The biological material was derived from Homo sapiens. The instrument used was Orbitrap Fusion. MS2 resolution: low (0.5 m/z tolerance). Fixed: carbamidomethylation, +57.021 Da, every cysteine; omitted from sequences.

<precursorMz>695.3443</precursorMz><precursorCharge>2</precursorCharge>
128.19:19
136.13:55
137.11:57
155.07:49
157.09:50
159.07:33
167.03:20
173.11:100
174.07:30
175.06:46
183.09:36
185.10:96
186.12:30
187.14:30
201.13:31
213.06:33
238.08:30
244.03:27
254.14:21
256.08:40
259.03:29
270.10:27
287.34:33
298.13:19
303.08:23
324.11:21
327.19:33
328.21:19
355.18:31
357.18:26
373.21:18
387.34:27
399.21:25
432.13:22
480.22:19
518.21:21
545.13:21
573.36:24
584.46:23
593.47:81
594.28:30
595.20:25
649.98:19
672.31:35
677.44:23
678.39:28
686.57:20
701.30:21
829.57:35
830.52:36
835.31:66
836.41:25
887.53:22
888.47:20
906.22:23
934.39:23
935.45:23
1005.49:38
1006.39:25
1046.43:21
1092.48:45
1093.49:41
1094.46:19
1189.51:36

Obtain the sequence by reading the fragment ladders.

The precursor at m/z 695.3443, charge 2+, has a neutral mass of 1388.674 Da.

The y ions, taken from the C-terminus, build up from water plus a proton (19.018):
y? 155.07: +136.05 = a gap that this step does not resolve
y? 270.10: +115.03 = D
y? 399.21: +129.11 = E
y? 672.31: +273.10 = perhaps C(+57.02) + L/I, or S + W (order unknown)
y? 835.31: +163.00 = Y
y? 934.39: +99.08 = V
y? 1005.49: +71.10 = A
y? 1092.48: +86.99 = S
y? 1189.51: +97.03 = P
Delta mass, final y ion to intact peptide (MH+): 200.17 = perhaps A + E, or L/I + S, or T + V (order unknown)

Starting from a proton (1.007), the b series reads from the N-terminus:
b2 201.13: +200.12 = perhaps A + E, or L/I + S, or T + V (order unknown)
b3 298.13: +97.00 = P

That gives {200.12}PSAVY{273.10}ED{136.05}; these steps do not settle the rest.

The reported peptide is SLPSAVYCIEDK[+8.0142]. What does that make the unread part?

- SL: calculated 200.116, observed 200.12
- C[+57.0215]I: calculated 273.115, observed 273.10
- K[+8.0142]: calculated 136.109, observed 136.05
Calculated mass 1388.674 Da; observed 1388.674 Da.

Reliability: 99%
Identified fragments: 136.13 is immonium Y, 137.11 is y1-H2O, 155.07 is y1, 173.11 is a2, 183.09 is b2-H2O, 201.13 is b2, 270.10 is y2, 298.13 is b3, 357.18 is a4, 399.21 is y3, 672.31 is y5, 686.57 is precursor-H2O²⁺, 835.31 is y6, 836.41 is y6+i, 934.39 is y7, 1005.49 is y8, 1006.39 is y8+i, 1092.48 is y9, 1189.51 is y10